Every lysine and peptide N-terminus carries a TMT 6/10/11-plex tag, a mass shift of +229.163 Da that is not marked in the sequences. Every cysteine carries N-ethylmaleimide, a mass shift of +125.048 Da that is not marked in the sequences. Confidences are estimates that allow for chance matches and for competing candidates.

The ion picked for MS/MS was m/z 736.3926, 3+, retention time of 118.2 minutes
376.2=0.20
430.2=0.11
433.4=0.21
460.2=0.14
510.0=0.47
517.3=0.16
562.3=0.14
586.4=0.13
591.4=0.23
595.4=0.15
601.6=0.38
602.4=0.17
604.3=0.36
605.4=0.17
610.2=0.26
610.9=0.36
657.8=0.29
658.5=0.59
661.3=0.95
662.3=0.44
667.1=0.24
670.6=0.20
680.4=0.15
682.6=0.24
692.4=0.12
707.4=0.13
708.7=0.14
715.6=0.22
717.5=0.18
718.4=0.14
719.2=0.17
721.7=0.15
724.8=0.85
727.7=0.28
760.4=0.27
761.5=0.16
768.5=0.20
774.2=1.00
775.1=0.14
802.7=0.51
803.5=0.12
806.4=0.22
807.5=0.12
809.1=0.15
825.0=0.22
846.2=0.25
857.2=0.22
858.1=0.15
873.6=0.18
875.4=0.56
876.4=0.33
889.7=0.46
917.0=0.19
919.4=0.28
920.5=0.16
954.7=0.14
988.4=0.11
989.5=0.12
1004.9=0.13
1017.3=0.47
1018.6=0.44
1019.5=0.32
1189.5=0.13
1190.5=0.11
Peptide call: DFVTNLVNSLDVGSDNIR
Confidence: almost certain, 99%
Chemical formula: C92[13C]4H156N25[15N]O33
Calculated monoisotopic mass: 2206.1433 Da
Share of listed intensity explained: 53%
Cleavages seen: 12 of 17
Species: Mus musculus
Measured neutral mass: 2206.156 Da
Annotation: 517.3 = y4; 604.3 = y5; 661.3 = y6; 760.4 = y7; 875.4 = y8; 1189.5 = y11; 595.4 = y11++; 809.1 = y15++; 591.4 = b3; 692.4 = b4; 806.4 = b5; 919.4 = b6; 610.2 = b9++; 667.1 = b10++; 724.8 = b11++; 774.2 = b12++; 802.7 = b13++; 1017.3 = b17++; 601.6 = b9-H2O++; 657.8 = b10-H2O++; 605.4 = y5 isotope; 662.3 = y6 isotope; 761.5 = y7 isotope; 807.5 = b5 isotope; 876.4 = y8 isotope; 920.5 = b6 isotope; 1190.5 = y11 isotope

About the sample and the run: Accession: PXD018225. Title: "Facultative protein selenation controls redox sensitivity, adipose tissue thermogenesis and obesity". The sample analysed here came from Mus musculus. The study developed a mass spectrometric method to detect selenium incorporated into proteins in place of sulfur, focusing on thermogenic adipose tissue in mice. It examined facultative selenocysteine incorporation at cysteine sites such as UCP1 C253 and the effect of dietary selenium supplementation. Proteins were digested with trypsin. Mass spectrometer LTQ Orbitrap Velos, fragmentation CID. MS2 resolution: low (0.5 m/z tolerance).